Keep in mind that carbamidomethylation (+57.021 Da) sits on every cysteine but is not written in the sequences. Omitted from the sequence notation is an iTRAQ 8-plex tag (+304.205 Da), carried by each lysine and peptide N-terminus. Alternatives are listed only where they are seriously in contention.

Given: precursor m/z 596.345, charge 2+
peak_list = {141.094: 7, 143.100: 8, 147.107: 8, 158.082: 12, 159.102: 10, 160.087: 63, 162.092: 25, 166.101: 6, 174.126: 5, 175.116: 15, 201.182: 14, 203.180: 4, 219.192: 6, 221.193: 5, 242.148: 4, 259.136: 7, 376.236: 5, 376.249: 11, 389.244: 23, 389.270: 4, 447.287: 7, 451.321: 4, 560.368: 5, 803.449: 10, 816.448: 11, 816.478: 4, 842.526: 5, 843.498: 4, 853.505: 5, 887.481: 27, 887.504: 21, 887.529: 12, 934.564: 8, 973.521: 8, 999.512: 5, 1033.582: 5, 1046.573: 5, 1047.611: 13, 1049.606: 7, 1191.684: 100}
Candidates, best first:
  AALQDLTR 0.98
Mods: only the fixed ones
Elemental formula: C44[13C]7H90N15[15N]O16
Theoretical neutral mass: 1190.6926 Da
Organism: Mus musculus
Observed mass: 1190.675 Da
Matched peaks: {"1191.68": "precursor", "389.24": "y3", "175.12": "y1", "376.25": "b1", "816.45": "y7", "803.45": "b5", "259.14": "y2-NH3", "447.29": "b2", "560.37": "b3"}

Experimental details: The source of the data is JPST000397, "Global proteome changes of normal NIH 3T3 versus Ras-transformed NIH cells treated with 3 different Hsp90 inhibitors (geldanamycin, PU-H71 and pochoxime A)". The sample was prepared from Mus musculus. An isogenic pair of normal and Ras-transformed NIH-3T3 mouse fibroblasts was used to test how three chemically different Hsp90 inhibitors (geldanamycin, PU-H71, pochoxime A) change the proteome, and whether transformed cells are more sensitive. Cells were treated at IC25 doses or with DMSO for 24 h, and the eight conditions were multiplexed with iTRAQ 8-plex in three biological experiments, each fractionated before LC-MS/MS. Recorded for this sample: material: cultured fibroblast cells; time: 24 h treatment; medium: DMEM with 10% fetal bovine serum; mixed in run: normal NIH-3T3 and Ras-transformed NIH-3T3 cells treated with vehicle (DMSO), geldanamycin, PU-H71 or pochoxime A. Proteolysis was carried out with trypsin. The mass spectrometer was TripleTOF 5600.